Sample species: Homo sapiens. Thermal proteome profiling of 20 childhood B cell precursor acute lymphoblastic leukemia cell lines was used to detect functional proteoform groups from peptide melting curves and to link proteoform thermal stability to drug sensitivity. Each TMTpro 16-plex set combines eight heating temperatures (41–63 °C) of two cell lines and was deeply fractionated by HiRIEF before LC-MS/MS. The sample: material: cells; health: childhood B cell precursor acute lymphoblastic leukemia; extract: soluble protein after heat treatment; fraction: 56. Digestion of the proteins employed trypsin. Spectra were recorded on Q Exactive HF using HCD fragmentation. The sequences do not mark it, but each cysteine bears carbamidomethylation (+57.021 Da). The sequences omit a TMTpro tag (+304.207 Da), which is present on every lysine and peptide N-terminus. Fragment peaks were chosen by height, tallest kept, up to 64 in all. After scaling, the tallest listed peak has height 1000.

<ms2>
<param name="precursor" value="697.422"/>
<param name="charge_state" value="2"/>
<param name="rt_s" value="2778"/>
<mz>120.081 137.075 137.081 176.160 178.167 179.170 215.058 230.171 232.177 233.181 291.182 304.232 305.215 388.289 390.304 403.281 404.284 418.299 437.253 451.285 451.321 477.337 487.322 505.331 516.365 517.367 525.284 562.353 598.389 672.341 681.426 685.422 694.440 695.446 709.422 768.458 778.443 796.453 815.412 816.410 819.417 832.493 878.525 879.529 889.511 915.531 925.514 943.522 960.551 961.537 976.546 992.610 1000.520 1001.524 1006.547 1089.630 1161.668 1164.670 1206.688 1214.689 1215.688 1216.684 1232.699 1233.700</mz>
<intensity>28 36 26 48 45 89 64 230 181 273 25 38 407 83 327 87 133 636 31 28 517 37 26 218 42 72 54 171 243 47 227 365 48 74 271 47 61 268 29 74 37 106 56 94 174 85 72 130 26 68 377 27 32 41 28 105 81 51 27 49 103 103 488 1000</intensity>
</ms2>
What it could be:
* LSGFSFK (0.99)
Mods: only the fixed ones | Monoisotopic mass: 1392.8262 Da | Intensity explained: 53% | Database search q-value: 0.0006 | Protein: Myristoylated alanine-rich C-kinase substrate (MARCKS, P29966) | Protein's organism: Homo sapiens | Measured neutral mass: 1392.829 Da | Order not shown by the fragments: none
What each peak is: imm F = 120.081, intact tag = 305.215, a1 = 390.304, b1 = 418.299, y1 = 451.321, a2 = 477.337, b2-H2O = 487.322, b2 = 505.331, b3 = 562.353, y2 = 598.389, a4 = 681.426, y3 = 685.422, b4 = 709.422, a5 = 768.458, b5-H2O = 778.443, b5 = 796.453, y4 = 832.493, y5 = 889.511, a6 = 915.531, b6-H2O = 925.514, b6 = 943.522, y6 = 976.546